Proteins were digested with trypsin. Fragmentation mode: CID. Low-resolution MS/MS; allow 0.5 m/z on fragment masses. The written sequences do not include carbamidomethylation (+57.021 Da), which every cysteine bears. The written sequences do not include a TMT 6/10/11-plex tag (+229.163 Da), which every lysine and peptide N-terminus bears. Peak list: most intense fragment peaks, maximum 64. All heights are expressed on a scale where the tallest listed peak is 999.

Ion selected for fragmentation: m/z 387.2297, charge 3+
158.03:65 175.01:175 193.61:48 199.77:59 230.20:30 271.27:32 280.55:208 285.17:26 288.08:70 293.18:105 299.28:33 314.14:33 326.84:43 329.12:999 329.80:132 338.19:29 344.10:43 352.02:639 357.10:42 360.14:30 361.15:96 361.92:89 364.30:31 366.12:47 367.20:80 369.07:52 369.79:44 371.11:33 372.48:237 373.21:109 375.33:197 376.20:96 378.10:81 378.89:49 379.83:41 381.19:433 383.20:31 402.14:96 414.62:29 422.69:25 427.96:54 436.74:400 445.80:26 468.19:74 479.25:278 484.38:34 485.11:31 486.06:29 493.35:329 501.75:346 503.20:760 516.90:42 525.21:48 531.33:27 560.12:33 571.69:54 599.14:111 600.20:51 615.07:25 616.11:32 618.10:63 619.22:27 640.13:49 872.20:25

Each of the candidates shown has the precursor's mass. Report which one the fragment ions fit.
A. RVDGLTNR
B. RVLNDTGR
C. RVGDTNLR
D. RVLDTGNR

Candidate C: RVGDTNLR.

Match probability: 99%
Fragment ions: 175.01 (y1), 288.08 (y2), 329.12 (b4²⁺), 338.19 (y6²⁺), 381.19 (precursor-H2O³⁺), 402.14 (y3), 436.74 (b6²⁺), 468.19 (b2-NH3), 493.35 (b7²⁺), 503.20 (y4), 525.21 (b3-NH3), 618.10 (y5), 619.22 (y5 isotope)